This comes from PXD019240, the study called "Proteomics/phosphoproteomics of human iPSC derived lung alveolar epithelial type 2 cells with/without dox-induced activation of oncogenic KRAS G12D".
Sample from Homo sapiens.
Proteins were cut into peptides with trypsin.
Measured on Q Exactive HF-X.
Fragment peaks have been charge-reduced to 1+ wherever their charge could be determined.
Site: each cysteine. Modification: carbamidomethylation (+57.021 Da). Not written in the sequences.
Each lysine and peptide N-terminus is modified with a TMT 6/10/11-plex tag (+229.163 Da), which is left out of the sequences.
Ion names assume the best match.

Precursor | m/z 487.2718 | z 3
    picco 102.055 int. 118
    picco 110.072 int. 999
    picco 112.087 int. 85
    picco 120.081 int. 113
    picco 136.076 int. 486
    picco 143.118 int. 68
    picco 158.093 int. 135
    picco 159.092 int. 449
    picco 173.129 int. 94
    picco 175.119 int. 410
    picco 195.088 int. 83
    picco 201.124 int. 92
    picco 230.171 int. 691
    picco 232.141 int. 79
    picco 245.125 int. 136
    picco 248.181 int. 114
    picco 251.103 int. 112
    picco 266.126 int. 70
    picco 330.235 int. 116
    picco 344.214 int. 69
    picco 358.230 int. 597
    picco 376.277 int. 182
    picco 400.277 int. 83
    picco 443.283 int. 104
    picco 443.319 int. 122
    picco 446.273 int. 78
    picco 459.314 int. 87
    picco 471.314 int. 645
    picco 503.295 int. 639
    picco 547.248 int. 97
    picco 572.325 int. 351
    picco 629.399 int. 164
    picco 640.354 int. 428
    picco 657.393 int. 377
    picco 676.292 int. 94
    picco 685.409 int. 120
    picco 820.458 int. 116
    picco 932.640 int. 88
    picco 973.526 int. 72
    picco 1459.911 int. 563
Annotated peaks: 110.072 imm H, 112.087 imm R-NH3, 136.076 imm Y, 158.093 y1-NH3, 159.092 imm W, 173.129 int. IS-CO, 175.119 y1, 195.088 int. HG, 201.124 int. IS, 230.171 intact tag, 245.125 y2-NH3, 266.126 int. HGA, 330.235 a1, 358.230 b1, 443.319 a2, 446.273 y4, 471.314 b2, 503.295 y5, 629.399 a3, 640.354 y6, 657.393 b3, 820.458 b4
Candidates:
* QIWYHGAISR (confident, 99%)
PTMs: only the fixed ones
Calculated monoisotopic mass: 1458.7935 Da
Precursor error: +0.1 ppm
Intensity explained: 74%
Bond coverage: 7 of 9
Taxon: Homo sapiens